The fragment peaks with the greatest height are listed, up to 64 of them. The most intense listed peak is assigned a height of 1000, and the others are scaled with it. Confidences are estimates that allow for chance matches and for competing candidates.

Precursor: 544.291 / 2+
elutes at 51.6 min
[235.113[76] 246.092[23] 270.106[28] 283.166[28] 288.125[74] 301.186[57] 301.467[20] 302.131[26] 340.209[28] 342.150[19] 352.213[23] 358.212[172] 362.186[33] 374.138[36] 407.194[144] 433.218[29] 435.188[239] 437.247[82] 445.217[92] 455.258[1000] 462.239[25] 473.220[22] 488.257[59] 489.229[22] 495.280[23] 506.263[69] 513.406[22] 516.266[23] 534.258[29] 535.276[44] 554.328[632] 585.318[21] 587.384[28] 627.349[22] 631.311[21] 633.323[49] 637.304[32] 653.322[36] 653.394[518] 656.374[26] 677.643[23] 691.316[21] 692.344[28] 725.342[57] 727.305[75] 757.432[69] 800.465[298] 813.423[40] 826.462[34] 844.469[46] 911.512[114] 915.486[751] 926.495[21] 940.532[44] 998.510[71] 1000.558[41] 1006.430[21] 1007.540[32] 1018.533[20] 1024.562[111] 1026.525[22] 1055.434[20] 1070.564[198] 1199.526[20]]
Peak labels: 455.258: y5, 915.486: y9, 554.328: y6, 653.394: y7, 800.465: y8, 435.188: b4, 358.212: y4, 407.194: a4, 506.263: a5, 301.186: y3, 633.323: b6, 534.258: b5, 270.106: b3-H2O
Putative peptide: ATDFVVPGPGK
Match confidence: 99%
Other candidates: none found
Molecular formula: C50H78N12O15
Bond coverage: 7 of 10
Protein: Isocitrate dehydrogenase [NADP] cytoplasmic (IDH1, O75874)
Protein positions: 141-151
Protein's organism: Homo sapiens
Observed mass: 1086.567 Da

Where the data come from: The sample was taken from Homo sapiens. Sample details: material: esophageal biopsy. Proteolysis was carried out with trypsin. The mass spectrometer used for acquisition was timsTOF Pro 2.